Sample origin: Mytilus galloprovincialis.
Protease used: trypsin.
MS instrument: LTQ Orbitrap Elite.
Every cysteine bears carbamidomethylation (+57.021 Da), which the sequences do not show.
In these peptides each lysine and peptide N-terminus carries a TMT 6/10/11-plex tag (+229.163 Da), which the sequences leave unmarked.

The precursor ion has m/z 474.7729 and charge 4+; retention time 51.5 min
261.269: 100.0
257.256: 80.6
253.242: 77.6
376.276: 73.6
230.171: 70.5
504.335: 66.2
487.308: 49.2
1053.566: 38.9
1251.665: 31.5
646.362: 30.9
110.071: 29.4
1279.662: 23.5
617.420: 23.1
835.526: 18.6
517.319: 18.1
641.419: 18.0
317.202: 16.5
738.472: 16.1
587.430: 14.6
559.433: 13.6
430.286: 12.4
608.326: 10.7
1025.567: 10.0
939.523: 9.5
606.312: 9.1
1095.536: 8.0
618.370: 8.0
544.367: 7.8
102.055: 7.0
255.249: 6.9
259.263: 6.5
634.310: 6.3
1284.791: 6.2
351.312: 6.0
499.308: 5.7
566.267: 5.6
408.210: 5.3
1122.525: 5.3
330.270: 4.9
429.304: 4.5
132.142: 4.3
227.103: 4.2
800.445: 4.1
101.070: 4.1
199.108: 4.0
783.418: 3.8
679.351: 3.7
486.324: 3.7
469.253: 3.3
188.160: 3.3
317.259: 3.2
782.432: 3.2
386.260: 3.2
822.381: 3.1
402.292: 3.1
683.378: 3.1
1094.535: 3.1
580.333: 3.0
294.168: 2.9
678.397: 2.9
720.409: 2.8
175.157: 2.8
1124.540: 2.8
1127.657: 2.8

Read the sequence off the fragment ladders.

The 4+ precursor at m/z 474.7729 corresponds to a neutral mass of 1895.062 Da.

y series read C-terminus first; origin at water plus a proton (19.018):
y1 376.276: +357.258 = K(+229.16)
y2 504.335: +128.059 = Q
y3 617.420: +113.085 = L/I
Last y -> MH+ (whole peptide): 1278.65 = a gap, left open

From a start of one proton (1.007), the b ions read from the N-terminal end:
b1 317.202: +316.195 = S with the terminal +229.16
b2 430.286: +113.084 = L/I
b3 517.319: +87.033 = S
b4 646.362: +129.043 = E
b5 783.418: +137.056 = H
b6 939.523: +156.105 = R
b7 1053.566: +114.043 = N
b9 1279.662: +226.096 = tentatively E + P, order unknown
Last b ion to whole peptide (MH+, less water): 598.40 = a gap, left open

These steps get as far as SLSEHRN[226.096 Da]LQK, leaving the gaps open. Read L as L or I.

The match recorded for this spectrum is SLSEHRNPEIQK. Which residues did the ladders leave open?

PE accounts for the 226.096 gap (calc. 226.095).
Whole peptide: calculated 1895.063 Da, measured 1895.062.

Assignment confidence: 99%
Peaks accounted for: 101.070 [Q immonium], 102.055 [E immonium], 110.071 [H immonium], 230.171 [intact tag], 317.202 [b1], 376.276 [y1], 402.292 [a2], 408.210 [int. HRN], 430.286 [b2], 486.324 [y2-H2O], 487.308 [y2-NH3], 499.308 [b3-H2O], 504.335 [y2], 517.319 [b3], 617.420 [y3], 618.370 [a4], 646.362 [b4], 783.418 [b5], 939.523 [b6], 1025.567 [a7], 1053.566 [b7], 1251.665 [a9], 1279.662 [b9]
Probable second peptide in the scan: KPPPAPK/3 at m/z 474.65, with 544.367 [y3], 641.419 [y4], 738.472 [y5], 835.526 [y6]